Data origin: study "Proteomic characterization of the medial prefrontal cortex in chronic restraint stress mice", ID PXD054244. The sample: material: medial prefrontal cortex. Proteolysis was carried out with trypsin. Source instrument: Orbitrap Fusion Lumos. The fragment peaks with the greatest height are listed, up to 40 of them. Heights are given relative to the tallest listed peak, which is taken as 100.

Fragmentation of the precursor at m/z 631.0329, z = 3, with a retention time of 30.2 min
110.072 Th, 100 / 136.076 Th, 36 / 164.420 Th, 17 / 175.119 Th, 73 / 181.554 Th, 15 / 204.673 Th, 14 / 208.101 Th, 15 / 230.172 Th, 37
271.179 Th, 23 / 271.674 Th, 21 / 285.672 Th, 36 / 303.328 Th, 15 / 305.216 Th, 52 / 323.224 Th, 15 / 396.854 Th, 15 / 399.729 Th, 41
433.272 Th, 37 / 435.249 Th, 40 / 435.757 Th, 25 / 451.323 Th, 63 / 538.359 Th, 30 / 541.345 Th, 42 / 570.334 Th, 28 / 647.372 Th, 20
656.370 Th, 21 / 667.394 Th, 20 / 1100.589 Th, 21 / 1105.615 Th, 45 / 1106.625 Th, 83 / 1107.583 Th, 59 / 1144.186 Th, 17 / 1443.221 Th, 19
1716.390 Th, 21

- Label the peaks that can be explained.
  451.323 → y1 +K(+304.21)
538.359 → y2 +S
667.394 → y3 +E
433.272 → b1 +(+304.21)-Q
570.334 → b2 +H
285.672 → b2++
399.729 → b4++ +VE
435.249 → b5++ +A
110.072 → immonium H
305.216 → whole tag

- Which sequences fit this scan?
  (+304.21)-QHVEAIELESK(+304.21), probability 99%

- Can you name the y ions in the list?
  y1, y2 and y3.

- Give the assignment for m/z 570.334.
  You are looking at b2 at m/z 570.334, which corresponds to the first 2 residues (QH), charge 1+.